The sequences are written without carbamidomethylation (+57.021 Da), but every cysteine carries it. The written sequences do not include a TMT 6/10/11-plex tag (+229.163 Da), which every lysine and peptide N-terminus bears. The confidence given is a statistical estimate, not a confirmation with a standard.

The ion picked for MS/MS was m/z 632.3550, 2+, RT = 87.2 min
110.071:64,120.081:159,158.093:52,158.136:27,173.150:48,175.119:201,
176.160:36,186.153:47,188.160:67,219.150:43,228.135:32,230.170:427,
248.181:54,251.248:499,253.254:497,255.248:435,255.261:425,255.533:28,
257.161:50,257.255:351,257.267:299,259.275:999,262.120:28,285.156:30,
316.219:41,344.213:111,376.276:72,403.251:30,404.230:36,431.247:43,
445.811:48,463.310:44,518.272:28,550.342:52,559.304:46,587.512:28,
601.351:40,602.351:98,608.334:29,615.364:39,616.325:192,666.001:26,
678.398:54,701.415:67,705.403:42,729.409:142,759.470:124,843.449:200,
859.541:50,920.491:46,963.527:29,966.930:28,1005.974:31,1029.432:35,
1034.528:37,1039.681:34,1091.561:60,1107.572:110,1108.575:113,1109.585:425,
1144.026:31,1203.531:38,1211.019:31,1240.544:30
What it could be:
  NSQGLNFVR (99%)
PTMs: only the fixed ones
Formula: C52[13C]4H91N16[15N]O16
Precursor mass error: +1.6 ppm
Explained intensity: 25%
Protein match: Uncharacterized protein (MGAL_10B016888, A0A8B6EW25)
Taxon: Mytilus galloprovincialis
Order not fixed by the main ion series: F7-V8
Peak identities: 120.08 imm(F); 158.09 y(1)-NH3+; 175.12 y(1)+; 230.17 intact tag; 257.16 y(2)-NH3+; 316.22 a(1)+; 344.21 b(1)+; 403.25 a(2)+; 404.23 y(3)-NH3+; 431.25 b(2)+; 518.27 y(4)-NH3+; 559.30 b(3)+; 616.33 b(4)+; 701.42 a(5)+; 705.40 y(6)+; 729.41 b(5)+; 843.45 b(6)+; 920.49 y(8)+

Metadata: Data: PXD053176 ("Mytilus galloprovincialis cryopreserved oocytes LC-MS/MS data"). The sample derives from Mytilus galloprovincialis. Experimental condition: material: oocytes; multiplexed conditions: seawater control, DMSO 1.5 M, ethylene glycol 1.5 M, each cryoprotectant with flash freezing or monitored slow freezing; fraction: 6. Digestion was done with trypsin. The mass spectrometer was LTQ Orbitrap Elite.